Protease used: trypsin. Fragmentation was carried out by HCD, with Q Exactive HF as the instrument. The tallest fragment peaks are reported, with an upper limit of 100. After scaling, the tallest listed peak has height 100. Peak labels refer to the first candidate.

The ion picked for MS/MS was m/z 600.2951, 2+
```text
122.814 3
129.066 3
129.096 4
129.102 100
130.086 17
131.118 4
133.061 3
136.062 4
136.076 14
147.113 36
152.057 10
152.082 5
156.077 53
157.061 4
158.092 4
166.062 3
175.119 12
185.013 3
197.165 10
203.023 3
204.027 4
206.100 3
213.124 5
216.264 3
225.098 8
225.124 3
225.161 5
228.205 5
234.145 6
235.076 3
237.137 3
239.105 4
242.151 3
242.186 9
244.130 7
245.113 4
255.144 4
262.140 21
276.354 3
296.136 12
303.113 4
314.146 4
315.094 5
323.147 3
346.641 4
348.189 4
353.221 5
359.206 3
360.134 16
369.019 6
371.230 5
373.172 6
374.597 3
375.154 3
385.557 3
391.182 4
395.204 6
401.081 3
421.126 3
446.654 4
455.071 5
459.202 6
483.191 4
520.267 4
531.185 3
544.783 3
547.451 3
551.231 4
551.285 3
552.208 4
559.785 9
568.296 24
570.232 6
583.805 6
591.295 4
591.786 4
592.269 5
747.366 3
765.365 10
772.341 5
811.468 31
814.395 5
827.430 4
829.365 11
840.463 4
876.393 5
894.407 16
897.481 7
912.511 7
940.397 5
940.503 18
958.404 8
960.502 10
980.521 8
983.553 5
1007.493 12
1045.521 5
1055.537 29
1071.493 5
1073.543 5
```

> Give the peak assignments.
156.077  y1
225.161  b2-NH3
242.186  b2
296.136  y3-CH4SO
303.113  y2
353.221  b3-H2O
360.134  y3
371.230  b3
395.204  y4-CH4SO
459.202  y4
568.296  p-CH4SO 2+
570.232  y5-NH3
591.295  p-H2O 2+
591.786  p-NH3 2+
765.365  y8-CH4SO
772.341  y7
829.365  y8
840.463  b8
894.407  y9-CH4SO
897.481  b9
940.397  y9-H2O
958.404  y9
980.521  b10-CH4SO
1007.493  y10-CH4SO
1071.493  y10

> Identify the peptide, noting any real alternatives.
KLEGGQQVGM[Oxidation]H
How sure: confident, 99%
Not ruled out: none in contention